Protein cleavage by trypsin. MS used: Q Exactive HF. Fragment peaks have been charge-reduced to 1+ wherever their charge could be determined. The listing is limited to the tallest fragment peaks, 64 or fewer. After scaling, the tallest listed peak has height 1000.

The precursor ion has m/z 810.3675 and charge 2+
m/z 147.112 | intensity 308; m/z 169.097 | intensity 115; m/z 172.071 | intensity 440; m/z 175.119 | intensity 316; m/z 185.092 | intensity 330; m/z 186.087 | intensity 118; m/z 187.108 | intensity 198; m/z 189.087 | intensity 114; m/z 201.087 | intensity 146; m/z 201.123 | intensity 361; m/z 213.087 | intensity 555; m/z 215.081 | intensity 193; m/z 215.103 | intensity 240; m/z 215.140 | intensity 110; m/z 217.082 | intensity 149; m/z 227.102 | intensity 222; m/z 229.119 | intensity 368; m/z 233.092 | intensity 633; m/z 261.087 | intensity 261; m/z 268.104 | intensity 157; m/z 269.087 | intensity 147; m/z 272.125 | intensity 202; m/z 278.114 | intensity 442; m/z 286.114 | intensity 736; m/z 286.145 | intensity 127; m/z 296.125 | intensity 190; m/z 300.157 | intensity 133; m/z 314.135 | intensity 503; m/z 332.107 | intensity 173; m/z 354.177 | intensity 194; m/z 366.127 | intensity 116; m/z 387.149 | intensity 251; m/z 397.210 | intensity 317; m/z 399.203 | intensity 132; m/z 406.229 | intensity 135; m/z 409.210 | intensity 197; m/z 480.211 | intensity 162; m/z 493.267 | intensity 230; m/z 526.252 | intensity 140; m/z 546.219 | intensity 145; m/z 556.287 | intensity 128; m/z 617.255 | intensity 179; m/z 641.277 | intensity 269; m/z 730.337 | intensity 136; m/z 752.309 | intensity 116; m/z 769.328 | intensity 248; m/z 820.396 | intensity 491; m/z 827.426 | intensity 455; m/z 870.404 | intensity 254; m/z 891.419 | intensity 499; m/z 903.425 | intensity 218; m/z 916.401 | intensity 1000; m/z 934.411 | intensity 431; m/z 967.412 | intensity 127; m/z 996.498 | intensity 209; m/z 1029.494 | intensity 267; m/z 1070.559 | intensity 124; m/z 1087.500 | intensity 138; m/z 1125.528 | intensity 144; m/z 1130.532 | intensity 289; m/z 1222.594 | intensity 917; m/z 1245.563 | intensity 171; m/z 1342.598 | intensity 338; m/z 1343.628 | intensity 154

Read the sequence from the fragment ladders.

A neutral mass of 1618.720 Da follows from the precursor at m/z 810.3675 with charge 2+.

The y ions, taken from the C-terminus, build up from water plus a proton (19.018):
y1 147.112: +128.094 = K
y3 397.210: +250.098 = a gap (could be S + Y, in either order)
y4 526.252: +129.042 = E
y5 641.277: +115.025 = D
y6 769.328: +128.051 = Q
y7 916.401: +147.073 = F
y8 1029.494: +113.093 = L/I
y9 1130.532: +101.038 = T
y10 1245.563: +115.031 = D
y11 1342.598: +97.035 = P
What remains between the final y ion and the whole peptide (MH+)? 277.13 = unidentified residues

Together the steps give [gap 277.13]PDTLFQDE[gap 250.098]K, with each open stretch written as its mass. Leu and Ile weigh the same, so both are written L.

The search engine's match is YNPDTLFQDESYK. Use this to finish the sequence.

The gap of 277.13 is YN, calculated 277.106.
The gap of 250.098 is SY, calculated 250.095.
Its calculated mass is 1618.715 Da, and the precursor gives 1618.720.

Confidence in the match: very high, 99%
Assignments:
ion	m/z
y1	147.112
b2-NH3	261.087
b2	278.114
PDT-H2O internal	296.125
PDT internal	314.135
DES internal	332.107
y3	397.210
y4	526.252
y5	641.277
y6-NH3	752.309
y6	769.328
y7	916.401
y8	1029.494
y9	1130.532
y10	1245.563
y11	1342.598